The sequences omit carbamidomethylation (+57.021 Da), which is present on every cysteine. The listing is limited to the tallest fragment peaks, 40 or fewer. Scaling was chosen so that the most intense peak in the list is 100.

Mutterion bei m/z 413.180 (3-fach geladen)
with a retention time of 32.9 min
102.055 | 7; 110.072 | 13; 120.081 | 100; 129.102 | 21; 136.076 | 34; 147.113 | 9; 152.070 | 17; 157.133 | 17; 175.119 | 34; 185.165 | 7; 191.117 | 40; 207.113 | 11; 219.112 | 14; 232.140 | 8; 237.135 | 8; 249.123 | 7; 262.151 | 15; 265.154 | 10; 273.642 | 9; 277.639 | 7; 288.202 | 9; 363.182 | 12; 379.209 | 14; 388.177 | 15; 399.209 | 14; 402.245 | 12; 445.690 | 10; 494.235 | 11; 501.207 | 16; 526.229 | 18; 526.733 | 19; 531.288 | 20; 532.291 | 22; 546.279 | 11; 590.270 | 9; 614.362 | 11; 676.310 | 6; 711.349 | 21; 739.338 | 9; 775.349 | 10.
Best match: AFEDGGDFHSR
Confidence in the match: 99%
Modifications: none
Matched intensity: 47%
Measured neutral mass: 1236.518 Da
What each peak is:
102.055 | 7 "imm. E"; 110.072 | 13 "imm. H"; 120.081 | 100 "imm. F"; 129.102 | 21 "unknown"; 136.076 | 34 "unknown"; 147.113 | 9 "unknown"; 152.070 | 17 "unknown"; 157.133 | 17 "unknown"; 175.119 | 34 "y1"; 185.165 | 7 "unknown"; 191.117 | 40 "a2"; 207.113 | 11 "unknown"; 219.112 | 14 "b2"; 232.140 | 8 "unknown"; 237.135 | 8 "unknown"; 249.123 | 7 "unknown"; 262.151 | 15 "y2"; 265.154 | 10 "unknown"; 273.642 | 9 "y4²⁺"; 277.639 | 7 "unknown"; 288.202 | 9 "unknown"; 363.182 | 12 "unknown"; 379.209 | 14 "unknown"; 388.177 | 15 "y7²⁺"; 399.209 | 14 "y3"; 402.245 | 12 "unknown"; 445.690 | 10 "y8²⁺"; 494.235 | 11 "unknown"; 501.207 | 16 "y9-H2O²⁺"; 526.229 | 18 "unknown"; 526.733 | 19 "unknown"; 531.288 | 20 "unknown"; 532.291 | 22 "unknown"; 546.279 | 11 "y4"; 590.270 | 9 "unknown"; 614.362 | 11 "unknown"; 676.310 | 6 "unknown"; 711.349 | 21 "unknown"; 739.338 | 9 "unknown"; 775.349 | 10 "y7".

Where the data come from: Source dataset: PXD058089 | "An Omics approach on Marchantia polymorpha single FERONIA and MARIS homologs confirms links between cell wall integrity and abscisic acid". Species: Marchantia polymorpha. Sample conditions: run type: fraction series; material: thallus with rhizoids; pooled conditions: Tak-1, Tak-2, Mpfer-1, Mpmri-1; extract: strong cation exchange fractionation; fraction: SCX fraction 8. The peptides result from digestion with trypsin. Instrument: Q Exactive Plus (fragmentation by HCD).